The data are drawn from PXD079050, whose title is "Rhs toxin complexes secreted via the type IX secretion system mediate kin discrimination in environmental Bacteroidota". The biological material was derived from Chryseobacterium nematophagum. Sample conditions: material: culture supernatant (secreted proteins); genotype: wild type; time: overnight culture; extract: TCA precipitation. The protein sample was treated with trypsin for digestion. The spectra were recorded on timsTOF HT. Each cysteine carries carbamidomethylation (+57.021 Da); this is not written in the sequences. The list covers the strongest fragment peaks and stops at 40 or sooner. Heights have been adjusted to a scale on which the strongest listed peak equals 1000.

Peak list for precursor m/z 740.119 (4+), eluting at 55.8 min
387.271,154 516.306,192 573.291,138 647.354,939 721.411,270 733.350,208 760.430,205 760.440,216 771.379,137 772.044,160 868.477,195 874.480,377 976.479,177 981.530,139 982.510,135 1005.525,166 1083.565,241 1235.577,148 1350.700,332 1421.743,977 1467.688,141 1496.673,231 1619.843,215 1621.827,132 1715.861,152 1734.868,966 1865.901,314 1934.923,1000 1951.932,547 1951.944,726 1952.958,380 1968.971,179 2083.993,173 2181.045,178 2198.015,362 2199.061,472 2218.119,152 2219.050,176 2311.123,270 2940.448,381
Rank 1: ITDREGVTHDIIAPTDMSMNLMEVIR
Estimated probability: 0.90
Modified residues: none
Share of listed intensity explained: 57%
Backbone bonds with an ion: 11 of 25
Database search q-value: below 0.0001
Order taken from the database: I1-I12, P14-T15, V24-R26
Fragment matches:
ion	m/z
y(3)	387.27
y(4)	516.31
y(5)	647.35
b(20)^3	733.35
y(6)	760.44
y(7)	874.48
y(8)	1005.53
b(12)	1350.70
b(13)	1421.74
b(15)	1619.84
b(16)	1734.87
b(17)	1865.90
b(18)-H2O	1934.92
b(18)	1952.96
b(19)	2083.99
b(20)	2198.02
b(21)	2311.12
Looks chimeric with: TFSFDHQTGITNFTSSVSLK/3 at m/z 739.70, with y(7) 721.41, y(8) 868.48, y(10) 1083.57, b(11) 1235.58, y(18) 1968.97